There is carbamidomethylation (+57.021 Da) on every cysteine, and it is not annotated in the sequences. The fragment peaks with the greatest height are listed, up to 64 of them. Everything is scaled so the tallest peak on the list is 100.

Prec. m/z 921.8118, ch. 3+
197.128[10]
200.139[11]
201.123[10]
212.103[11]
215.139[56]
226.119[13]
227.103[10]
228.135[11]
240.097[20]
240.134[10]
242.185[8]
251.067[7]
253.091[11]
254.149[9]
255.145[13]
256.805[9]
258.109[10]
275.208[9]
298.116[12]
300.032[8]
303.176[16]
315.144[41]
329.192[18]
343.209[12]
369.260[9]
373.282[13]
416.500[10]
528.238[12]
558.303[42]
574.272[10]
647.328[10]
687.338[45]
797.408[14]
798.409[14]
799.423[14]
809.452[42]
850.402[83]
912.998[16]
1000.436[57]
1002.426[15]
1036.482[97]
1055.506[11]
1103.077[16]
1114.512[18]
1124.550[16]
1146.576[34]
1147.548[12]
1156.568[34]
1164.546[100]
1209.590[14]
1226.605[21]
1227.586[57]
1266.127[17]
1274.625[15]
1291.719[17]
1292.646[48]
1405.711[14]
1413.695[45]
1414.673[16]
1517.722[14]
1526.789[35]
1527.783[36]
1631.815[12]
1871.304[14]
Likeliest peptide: TLEQSNSKLEVQIKQWYETNAPR isolated at M+1 - more likely than not or TLEQSN(+0.98)SKLEVQIKQWYETNAPR - less likely
Peaks accounted for (first sequence):
197.128[10] b2-H2O
200.139[11] n/a
201.123[10] n/a
212.103[11] n/a
215.139[56] b2
226.119[13] n/a
227.103[10] n/a
228.135[11] n/a
240.097[20] n/a
240.134[10] n/a
242.185[8] n/a
251.067[7] n/a
253.091[11] n/a
254.149[9] n/a
255.145[13] y2-NH3
256.805[9] n/a
258.109[10] n/a
275.208[9] n/a
298.116[12] n/a
300.032[8] n/a
303.176[16] n/a
315.144[41] n/a
329.192[18] n/a
343.209[12] y3
369.260[9] n/a
373.282[13] n/a
416.500[10] n/a
528.238[12] n/a
558.303[42] y5
574.272[10] y9-NH3++
647.328[10] n/a
687.338[45] y6
797.408[14] n/a
798.409[14] n/a
799.423[14] n/a
809.452[42] n/a
850.402[83] y7
912.998[16] n/a
1000.436[57] n/a
1002.426[15] n/a
1036.482[97] y8
1055.506[11] n/a
1103.077[16] b18++
1114.512[18] n/a
1124.550[16] n/a
1146.576[34] n/a
1147.548[12] n/a
1156.568[34] n/a
1164.546[100] y9
1209.590[14] n/a
1226.605[21] n/a
1227.586[57] n/a
1266.127[17] y21-NH3++
1274.625[15] y21++
1291.719[17] n/a
1292.646[48] y10
1405.711[14] y11
1413.695[45] n/a
1414.673[16] n/a
1517.722[14] n/a
1526.789[35] n/a
1527.783[36] n/a
1631.815[12] n/a
1871.304[14] n/a

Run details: Material from Homo sapiens was analysed. Experimental condition: material: colon mucosa biopsy; clinical group: rheumatoid arthritis, gastrointestinal healthy; method: label-free LC-MS/MS, Q Exactive Plus, positive DDA. enzyme=trypsin. Frag. method: HCD.